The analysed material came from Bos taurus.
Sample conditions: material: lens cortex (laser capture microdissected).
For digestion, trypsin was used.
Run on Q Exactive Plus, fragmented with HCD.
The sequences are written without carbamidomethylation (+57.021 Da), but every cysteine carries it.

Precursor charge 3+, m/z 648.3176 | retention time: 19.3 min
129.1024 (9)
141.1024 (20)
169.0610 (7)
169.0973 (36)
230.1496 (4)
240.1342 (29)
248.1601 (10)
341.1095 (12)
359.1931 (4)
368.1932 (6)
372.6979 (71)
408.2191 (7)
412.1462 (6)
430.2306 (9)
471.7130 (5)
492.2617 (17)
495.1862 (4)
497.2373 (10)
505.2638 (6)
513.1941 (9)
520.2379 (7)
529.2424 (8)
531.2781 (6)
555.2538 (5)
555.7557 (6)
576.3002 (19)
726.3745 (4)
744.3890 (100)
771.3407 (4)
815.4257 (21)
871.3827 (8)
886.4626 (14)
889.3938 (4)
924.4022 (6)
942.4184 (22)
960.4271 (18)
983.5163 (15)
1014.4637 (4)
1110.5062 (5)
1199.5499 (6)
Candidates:
1. EGGDATKTEAPAAPAAQETK [90%]
PTMs: none
Mass error: +1.5 ppm
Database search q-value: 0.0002
Source protein: Brain acid soluble protein 1 (BASP1, P80724)
Observed mass: 1941.931 Da
Residues whose order the peaks leave open: E1-E9, P14-A15, Q17-E18, T19-K20
Identified fragments:
129.1024,y1-18
141.1024,internal AP-28
169.0610,b2-18
169.0973,internal AP
230.1496,y2-18
240.1342,internal APA
248.1601,y2
341.1095,b4-18
359.1931,y3-18
368.1932,internal PAAQ
372.6979,y7^2
408.2191,y8^2
412.1462,b5-18
430.2306,internal KTEA
471.7130,b10-18^2
492.2617,y10^2
497.2373,internal PAAQE
505.2638,y4
513.1941,b6-18
520.2379,b11-18^2
529.2424,b11^2
555.7557,b12-18^2
576.3002,y5
726.3745,y7-18
744.3890,y7
815.4257,y8
871.3827,b9-18
886.4626,y9
889.3938,b9
942.4184,b10-18
960.4271,b10
983.5163,y10
1110.5062,b12-18
1199.5499,b13